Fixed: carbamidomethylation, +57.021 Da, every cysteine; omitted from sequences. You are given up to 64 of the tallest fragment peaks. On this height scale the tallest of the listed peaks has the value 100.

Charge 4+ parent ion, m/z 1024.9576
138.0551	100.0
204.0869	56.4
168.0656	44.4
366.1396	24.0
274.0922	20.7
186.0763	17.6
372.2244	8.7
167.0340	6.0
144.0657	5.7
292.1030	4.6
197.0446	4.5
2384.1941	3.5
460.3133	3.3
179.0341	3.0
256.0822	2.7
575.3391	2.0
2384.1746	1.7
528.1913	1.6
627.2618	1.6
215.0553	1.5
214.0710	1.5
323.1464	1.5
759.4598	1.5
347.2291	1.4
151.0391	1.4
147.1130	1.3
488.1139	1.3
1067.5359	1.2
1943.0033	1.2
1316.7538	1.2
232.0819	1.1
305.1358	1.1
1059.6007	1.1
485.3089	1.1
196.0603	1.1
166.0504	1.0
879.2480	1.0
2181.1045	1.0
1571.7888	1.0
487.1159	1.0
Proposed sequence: NAHGEEKEN[Glycan:HexNAc4Hex5NeuAc1]LTAQALDLSLK as its M+2 isotope
P(correct): 90%
Elemental formula: C165H272N32O87
Calculated monoisotopic mass: 4093.7844 Da
Intensity explained: 87%
Bonds covered: 7 of 19
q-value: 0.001
Source protein: Inter-alpha-trypsin inhibitor heavy chain H3 (ITIH3, F7AE68)
Residues: 565-584
Neutral mass: 4095.801 Da (M+2 peak)
Residues whose order the peaks leave open: N1-H3, G4-L10, T11-Q13, A14-L15, S18-L19
Fragment ions:
- HexNAc fragment oxonium, 138.0551
- HexNAc oxonium, 204.0869
- HexNAc-2H2O oxonium, 168.0656
- HexHexNAc oxonium, 366.1396
- NeuAc-H2O oxonium, 274.0922
- HexNAc-H2O oxonium, 186.0763
- HexNAc fragment oxonium, 144.0657
- NeuAc oxonium, 292.1030
- Y1, 2384.1941
- y4, 460.3133
- y5, 575.3391
- Hex2HexNAc oxonium, 528.1913
- b3, 323.1464
- y7, 759.4598
- y3, 347.2291
- y1, 147.1130
- b3-H2O, 305.1358
- y10, 1059.6007
- Y0, 2181.1045

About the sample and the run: Species of origin: Equus caballus. Sample details: material: synovial fluid; health: osteochondrosis; extract: ProteoMiner low-abundance protein enrichment, on-bead tryptic digest. The protease used was trypsin. Recorded on Q Exactive.